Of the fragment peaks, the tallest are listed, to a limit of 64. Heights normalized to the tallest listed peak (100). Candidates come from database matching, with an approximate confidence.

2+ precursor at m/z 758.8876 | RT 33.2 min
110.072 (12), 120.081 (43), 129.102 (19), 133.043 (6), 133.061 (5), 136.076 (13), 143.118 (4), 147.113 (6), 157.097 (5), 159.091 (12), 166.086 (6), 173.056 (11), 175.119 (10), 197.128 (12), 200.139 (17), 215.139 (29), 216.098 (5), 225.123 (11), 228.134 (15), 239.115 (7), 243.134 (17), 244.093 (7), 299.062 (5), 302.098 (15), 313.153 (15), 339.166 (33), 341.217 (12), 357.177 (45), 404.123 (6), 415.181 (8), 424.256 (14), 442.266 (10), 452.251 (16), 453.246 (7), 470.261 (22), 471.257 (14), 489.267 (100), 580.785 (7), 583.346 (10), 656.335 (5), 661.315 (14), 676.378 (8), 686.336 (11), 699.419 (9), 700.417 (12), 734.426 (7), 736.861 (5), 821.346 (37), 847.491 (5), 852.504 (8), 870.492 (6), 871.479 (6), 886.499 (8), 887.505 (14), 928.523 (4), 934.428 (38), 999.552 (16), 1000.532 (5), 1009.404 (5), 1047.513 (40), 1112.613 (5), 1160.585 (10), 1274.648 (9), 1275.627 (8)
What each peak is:
y1	147.113
y5	489.267
y7	661.315
y8	821.346
y9	934.428
y10	1047.513
y12	1274.648
b2	243.134
b3	357.177
b4	470.261
b5	583.346
y1-18	129.102
y5-18	471.257
b2-18	225.123
b3-18	339.166
b4-18	452.251
a2	215.139
a4	442.266
int. GD	173.056
int. IN-28	200.139
int. IN	228.134
int. INI	341.217
Imm-C(cam)	133.043
Peptide: EINILLC(cam)GDPGTSK
Confidence: secure
Theoretical neutral mass: 1515.7603 Da
Precursor mass error: +0.2 ppm
Backbone bonds with an ion: 8 of 13
Protein match: DNA replication licensing factor MCM4 (MCM4, P33991)
Protein positions: 503-516
Order not shown by the fragments: E1-I2, G8-D9, P10-S13

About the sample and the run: Species: Homo sapiens. Sample conditions: run type: fraction series; strain: Hep3B; material: cells; health: hepatocellular carcinoma; method: Q Exactive, data-dependent LC-MS/MS; fraction: fraction 6. The spectra were recorded with HCD fragmentation.